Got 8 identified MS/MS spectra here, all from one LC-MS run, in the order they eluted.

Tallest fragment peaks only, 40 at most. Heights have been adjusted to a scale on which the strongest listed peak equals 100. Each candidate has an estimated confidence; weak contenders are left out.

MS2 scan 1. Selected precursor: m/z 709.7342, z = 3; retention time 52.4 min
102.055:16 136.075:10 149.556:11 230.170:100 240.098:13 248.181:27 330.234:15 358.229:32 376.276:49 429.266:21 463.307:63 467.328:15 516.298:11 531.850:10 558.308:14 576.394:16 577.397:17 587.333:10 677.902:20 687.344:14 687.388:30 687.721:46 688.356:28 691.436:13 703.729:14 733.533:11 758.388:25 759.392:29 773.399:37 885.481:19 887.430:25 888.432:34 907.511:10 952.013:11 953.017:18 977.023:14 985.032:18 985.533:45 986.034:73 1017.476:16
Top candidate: [TMT6plex]-QASAADYEETVK[TMT6plex]K[TMT6plex]
Conf.: near certain
Peak labels: 376.276 is y1, 733.533 is y2, 467.328 is y4^2, 531.850 is y5^2, 677.902 is y7^2, 885.481 is y12^2, 358.229 is b1, 429.266 is b2, 516.298 is b3, 587.333 is b4, 773.399 is b6, 330.234 is a1, 703.729 is precursor-18^3, 102.055 is imm E, 136.075 is imm Y, 230.170 is whole tag

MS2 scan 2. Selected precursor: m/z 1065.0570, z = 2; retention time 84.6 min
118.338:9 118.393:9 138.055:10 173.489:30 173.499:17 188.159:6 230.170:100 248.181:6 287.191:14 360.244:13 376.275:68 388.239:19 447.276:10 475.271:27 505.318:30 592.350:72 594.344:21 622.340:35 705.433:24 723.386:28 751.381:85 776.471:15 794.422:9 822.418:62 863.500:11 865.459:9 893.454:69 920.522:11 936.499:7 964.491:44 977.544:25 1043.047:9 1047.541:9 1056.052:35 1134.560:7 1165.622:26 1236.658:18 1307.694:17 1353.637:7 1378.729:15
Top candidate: [TMT6plex]-GTSFEAAATSGGSAISEK[TMT6plex]
Conf.: near certain
Peak labels: 376.275 is y1, 505.318 is y2, 592.350 is y3, 705.433 is y4, 776.471 is y5, 863.500 is y6, 920.522 is y7, 977.544 is y8, 1165.622 is y10, 1236.658 is y11, 1307.694 is y12, 1378.729 is y13, 287.191 is b1, 388.239 is b2, 475.271 is b3, 622.340 is b4, 751.381 is b5, 822.418 is b6, 893.454 is b7, 964.491 is b8, 1353.637 is b13, 1134.560 is b10-18, 360.244 is a2, 447.276 is a3, 594.344 is a4, 723.386 is a5, 794.422 is a6, 865.459 is a7, 936.499 is a8, 1056.052 is precursor-18^2, 230.170 is whole tag

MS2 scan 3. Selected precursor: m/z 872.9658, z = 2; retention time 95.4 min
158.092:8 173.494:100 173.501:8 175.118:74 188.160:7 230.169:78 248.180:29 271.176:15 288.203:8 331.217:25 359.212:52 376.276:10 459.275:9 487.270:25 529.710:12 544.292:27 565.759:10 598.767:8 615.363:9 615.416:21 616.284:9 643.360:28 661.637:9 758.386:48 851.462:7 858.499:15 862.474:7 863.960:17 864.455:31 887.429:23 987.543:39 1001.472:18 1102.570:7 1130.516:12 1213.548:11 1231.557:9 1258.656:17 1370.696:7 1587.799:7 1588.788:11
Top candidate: [TMT6plex]-EQGVDENETLLLR
Conf.: near certain
Peak labels: 175.118 is y1, 288.203 is y2, 615.416 is y5, 858.499 is y7, 987.543 is y8, 1102.570 is y9, 1258.656 is y11, 359.212 is b1, 487.270 is b2, 544.292 is b3, 643.360 is b4, 758.386 is b5, 887.429 is b6, 1001.472 is b7, 1130.516 is b8, 1231.557 is b9, 158.092 is y1-17, 271.176 is y2-17, 1213.548 is b9-18, 331.217 is a1, 459.275 is a2, 615.363 is a4, 863.960 is precursor-18^2, 864.455 is precursor-17^2, 230.169 is whole tag

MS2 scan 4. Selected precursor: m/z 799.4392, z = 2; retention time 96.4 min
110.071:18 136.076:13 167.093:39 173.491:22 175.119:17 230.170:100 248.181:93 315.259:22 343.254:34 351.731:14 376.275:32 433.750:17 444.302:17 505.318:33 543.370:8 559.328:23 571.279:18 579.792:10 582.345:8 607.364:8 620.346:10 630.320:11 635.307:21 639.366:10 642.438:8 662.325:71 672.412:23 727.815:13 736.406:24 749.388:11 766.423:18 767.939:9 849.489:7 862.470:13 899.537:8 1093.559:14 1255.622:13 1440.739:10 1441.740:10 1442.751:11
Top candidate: [TMT6plex]-LTYEIEDEK[TMT6plex]
Conf.: near certain
Peak labels: 376.275 is y1, 505.318 is y2, 620.346 is y3, 749.388 is y4, 862.470 is y5, 1255.622 is y8, 343.254 is b1, 444.302 is b2, 607.364 is b3, 736.406 is b4, 849.489 is b5, 1093.559 is b7, 315.259 is a1, 136.076 is imm Y, 230.170 is whole tag
Likely co-fragmented peptide: [TMT6plex]-ITVVAGEYNTEETEPTEQR, 3+, precursor 799.06. Ions: 175.119 is y1, 543.370 is b3, 630.320 is y5, 642.438 is b4, 899.537 is b7

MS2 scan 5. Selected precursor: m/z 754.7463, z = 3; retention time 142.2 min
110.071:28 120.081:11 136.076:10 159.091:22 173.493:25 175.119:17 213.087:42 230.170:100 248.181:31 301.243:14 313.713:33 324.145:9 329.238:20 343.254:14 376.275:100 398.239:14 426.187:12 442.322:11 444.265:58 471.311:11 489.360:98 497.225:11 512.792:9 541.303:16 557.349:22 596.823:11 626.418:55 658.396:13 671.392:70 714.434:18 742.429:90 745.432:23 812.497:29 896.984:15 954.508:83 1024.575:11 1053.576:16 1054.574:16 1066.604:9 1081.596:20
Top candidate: [TMT6plex]-VDINAPDVQGPDWHLK[TMT6plex]
Conf.: near certain
Peak labels: 376.275 is y1, 489.360 is y2, 626.418 is y3, 313.713 is y3^2, 812.497 is y4, 1024.575 is y6, 512.792 is y6^2, 1081.596 is y7, 541.303 is y7^2, 329.238 is b1, 444.265 is b2, 557.349 is b3, 671.392 is b4, 742.429 is b5, 954.508 is b7, 1053.576 is b8, 398.239 is y4-17^2, 596.823 is y8-17^2, 301.243 is a1, 714.434 is a5, 213.087 is int PD, 324.145 is int WH, 110.071 is imm H, 159.091 is imm W, 230.170 is whole tag, 1054.574 is b8 isotope

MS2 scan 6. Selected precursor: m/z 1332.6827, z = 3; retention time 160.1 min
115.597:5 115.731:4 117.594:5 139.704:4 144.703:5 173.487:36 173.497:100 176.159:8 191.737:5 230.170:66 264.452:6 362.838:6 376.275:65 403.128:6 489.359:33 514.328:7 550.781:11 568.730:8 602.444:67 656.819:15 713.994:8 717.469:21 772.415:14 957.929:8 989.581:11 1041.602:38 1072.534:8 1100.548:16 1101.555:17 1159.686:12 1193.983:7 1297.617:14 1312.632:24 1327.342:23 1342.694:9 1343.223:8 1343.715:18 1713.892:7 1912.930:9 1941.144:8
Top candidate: [TMT6plex]-QREEQAEPDGTEEADK[TMT6plex]SAYLMGLNSADLLK[TMT6plex]
Conf.: very likely
Peak labels: 376.275 is y1, 489.359 is y2, 602.444 is y3, 717.469 is y4, 989.581 is y7, 1159.686 is y9, 1041.602 is y15^2, 514.328 is b2, 772.415 is b4, 1100.548 is b7, 550.781 is b7^2, 1312.632 is b9, 656.819 is b9^2, 957.929 is b15^2, 230.170 is whole tag, 1101.555 is b7 isotope

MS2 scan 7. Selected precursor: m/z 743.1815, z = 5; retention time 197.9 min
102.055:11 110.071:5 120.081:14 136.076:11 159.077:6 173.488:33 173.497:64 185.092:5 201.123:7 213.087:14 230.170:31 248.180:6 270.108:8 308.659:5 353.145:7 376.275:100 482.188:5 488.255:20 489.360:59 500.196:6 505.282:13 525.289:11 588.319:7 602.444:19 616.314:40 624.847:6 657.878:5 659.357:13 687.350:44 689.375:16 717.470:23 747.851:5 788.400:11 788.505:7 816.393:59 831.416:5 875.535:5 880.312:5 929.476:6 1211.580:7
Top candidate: [TMT6plex]-EEQAEPDGTEEADK[TMT6plex]SAYLMGLNSADLLK[TMT6plex]
Conf.: very likely
Peak labels: 376.275 is y1, 489.360 is y2, 602.444 is y3, 717.470 is y4, 788.505 is y5, 875.535 is y6, 488.255 is b2, 616.314 is b3, 687.350 is b4, 816.393 is b5, 1211.580 is b18^2, 588.319 is a3, 659.357 is a4, 788.400 is a5, 159.077 is int GT, 185.092 is int PD-28, 213.087 is int PD, 270.108 is int PDG, 500.196 is int PDGTE, 102.055 is imm E, 136.076 is imm Y, 230.170 is whole tag

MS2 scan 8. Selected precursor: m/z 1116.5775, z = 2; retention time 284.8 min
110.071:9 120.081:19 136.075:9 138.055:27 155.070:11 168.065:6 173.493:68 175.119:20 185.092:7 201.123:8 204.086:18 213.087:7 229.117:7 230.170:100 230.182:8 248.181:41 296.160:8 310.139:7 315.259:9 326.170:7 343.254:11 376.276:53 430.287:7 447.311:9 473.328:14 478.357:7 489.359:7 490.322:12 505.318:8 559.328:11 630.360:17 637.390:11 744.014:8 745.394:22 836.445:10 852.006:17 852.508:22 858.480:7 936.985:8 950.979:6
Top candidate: [TMT6plex]-SLEADLMQLQEDLAAAER
Conf.: very likely
Peak labels: 175.119 is y1, 430.287 is b2, 559.328 is b3, 630.360 is b4, 745.394 is b5, 858.480 is b6, 230.170 is whole tag

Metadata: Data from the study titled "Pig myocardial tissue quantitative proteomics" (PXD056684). Sampled organism(s): Sus scrofa domesticus. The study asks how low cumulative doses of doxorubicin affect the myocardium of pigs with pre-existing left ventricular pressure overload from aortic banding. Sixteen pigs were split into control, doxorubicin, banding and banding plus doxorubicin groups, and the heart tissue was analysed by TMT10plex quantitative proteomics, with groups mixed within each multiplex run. Sample details: strain: Large White; material: myocardial tissue. The protease used was trypsin. Mass spectrometer: Orbitrap Fusion. Fragmentation method: HCD.